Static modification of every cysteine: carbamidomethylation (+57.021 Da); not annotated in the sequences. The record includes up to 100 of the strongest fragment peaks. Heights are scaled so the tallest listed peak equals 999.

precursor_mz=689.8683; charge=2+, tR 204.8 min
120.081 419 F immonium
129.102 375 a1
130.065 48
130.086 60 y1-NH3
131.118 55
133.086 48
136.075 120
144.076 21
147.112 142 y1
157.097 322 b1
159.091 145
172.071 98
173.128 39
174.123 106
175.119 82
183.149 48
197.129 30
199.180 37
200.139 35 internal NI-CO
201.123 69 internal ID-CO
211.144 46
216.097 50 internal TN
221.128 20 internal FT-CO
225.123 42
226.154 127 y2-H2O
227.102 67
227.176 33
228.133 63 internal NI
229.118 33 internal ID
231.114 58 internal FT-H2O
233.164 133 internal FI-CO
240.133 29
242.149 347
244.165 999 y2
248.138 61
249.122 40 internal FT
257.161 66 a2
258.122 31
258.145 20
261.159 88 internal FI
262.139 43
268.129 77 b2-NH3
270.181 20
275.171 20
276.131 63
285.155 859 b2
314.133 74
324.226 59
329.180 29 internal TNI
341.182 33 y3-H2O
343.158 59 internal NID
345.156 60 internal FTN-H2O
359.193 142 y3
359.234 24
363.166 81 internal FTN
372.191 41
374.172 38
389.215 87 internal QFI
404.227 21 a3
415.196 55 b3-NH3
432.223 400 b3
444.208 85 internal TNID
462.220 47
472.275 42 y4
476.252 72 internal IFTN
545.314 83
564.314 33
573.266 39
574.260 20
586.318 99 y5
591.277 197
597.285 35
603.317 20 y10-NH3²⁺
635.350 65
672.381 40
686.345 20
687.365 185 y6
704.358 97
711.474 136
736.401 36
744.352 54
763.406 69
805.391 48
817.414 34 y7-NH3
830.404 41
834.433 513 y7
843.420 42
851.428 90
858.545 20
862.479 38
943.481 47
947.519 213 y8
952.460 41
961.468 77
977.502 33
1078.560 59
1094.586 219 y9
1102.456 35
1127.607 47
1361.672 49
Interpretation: (+43.01)-LQFIFTNIDPK
Conf.: 99%
Other candidates: n/a
Chemical formula: C65H99N15O18; Theoretical neutral mass: 1377.7293 Da; Precursor error: -5.2 ppm; Organism: Homo sapiens; Neutral mass: 1377.722 Da

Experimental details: The sample was sourced from Homo sapiens. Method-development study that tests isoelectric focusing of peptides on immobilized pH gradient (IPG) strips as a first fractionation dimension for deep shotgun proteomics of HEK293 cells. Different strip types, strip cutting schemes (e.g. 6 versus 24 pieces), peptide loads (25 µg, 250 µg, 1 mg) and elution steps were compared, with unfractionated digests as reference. Recorded for this sample: run type: fraction series; strain: HEK293; material: cells; dose: 250 µg peptide; fraction: 01. The enzyme used for digestion was trypsin. Frag. method: HCD.